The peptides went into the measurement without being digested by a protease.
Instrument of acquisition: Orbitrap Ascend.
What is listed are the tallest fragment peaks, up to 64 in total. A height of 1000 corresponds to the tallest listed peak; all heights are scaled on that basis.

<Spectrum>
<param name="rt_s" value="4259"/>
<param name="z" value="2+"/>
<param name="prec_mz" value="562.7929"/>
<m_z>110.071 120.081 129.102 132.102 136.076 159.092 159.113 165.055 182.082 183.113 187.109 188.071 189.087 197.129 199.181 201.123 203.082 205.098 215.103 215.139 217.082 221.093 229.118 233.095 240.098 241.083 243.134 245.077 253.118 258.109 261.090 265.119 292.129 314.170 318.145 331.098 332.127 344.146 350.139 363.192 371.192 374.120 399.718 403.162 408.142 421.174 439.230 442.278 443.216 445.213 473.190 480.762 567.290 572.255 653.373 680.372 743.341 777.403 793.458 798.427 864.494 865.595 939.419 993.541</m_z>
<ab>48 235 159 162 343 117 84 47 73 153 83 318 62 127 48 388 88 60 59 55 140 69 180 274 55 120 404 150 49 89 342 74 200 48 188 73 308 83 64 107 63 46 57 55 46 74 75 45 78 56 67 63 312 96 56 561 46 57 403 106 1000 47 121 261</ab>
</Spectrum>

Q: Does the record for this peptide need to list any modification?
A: No, there is none to report.

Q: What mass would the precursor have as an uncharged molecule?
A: With 1.00728 as the proton mass, (m/z − 1.00728) × 2 = 1123.571 Da.

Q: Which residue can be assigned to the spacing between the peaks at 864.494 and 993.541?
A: Observed 129.047, residue mass 129.043, matched to glutamate (E).

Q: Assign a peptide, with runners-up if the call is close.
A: MEALLQTRY, confident

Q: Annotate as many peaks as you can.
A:
136.076: imm. Y
182.082: y1
233.095: a2
261.090: b2
314.170: int EAL
332.127: b3
439.230: y3
445.213: b4
567.290: y4
680.372: y5
793.458: y6
864.494: y7
993.541: y8

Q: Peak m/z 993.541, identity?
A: m/z 993.541, ion y8, the last 8 residues (EALLQTRY), charge 1+.